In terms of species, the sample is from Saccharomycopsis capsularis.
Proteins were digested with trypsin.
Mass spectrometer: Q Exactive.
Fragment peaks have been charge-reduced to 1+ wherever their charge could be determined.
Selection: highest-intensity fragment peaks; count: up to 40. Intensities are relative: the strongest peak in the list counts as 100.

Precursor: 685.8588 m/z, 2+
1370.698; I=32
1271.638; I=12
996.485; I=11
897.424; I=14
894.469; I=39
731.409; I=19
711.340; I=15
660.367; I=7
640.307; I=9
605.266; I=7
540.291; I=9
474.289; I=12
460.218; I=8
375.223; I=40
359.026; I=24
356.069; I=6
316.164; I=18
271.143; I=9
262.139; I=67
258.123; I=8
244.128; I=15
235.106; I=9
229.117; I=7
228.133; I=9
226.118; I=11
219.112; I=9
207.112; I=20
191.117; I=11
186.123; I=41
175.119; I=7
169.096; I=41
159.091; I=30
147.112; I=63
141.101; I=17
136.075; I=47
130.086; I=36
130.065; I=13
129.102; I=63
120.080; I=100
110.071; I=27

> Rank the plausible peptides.
* GSFK(+57.02)YAWVLDK | 90%

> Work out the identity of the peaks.
147.112: y(1)
262.139: y(2)
375.223: y(3)
474.289: y(4)
660.367: y(5)
731.409: y(6)
894.469: y(7)
540.291: y(8)²⁺
640.307: b(5)
711.340: b(6)
897.424: b(7)
996.485: b(8)
129.102: y(1)-H2O
130.086: y(1)-NH3
244.128: y(2)-H2O
460.218: b(4)-NH3
1370.698: precursor
207.112: int SF-CO
229.117: int LD
235.106: int SF
258.123: int AW
120.080: F immonium
136.075: Y immonium
159.091: W immonium

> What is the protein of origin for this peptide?
Elongation factor 1-alpha (DASC09_009800, A0AAV5QFD5, Saccharomycopsis crataegensis), residues 52 to 62.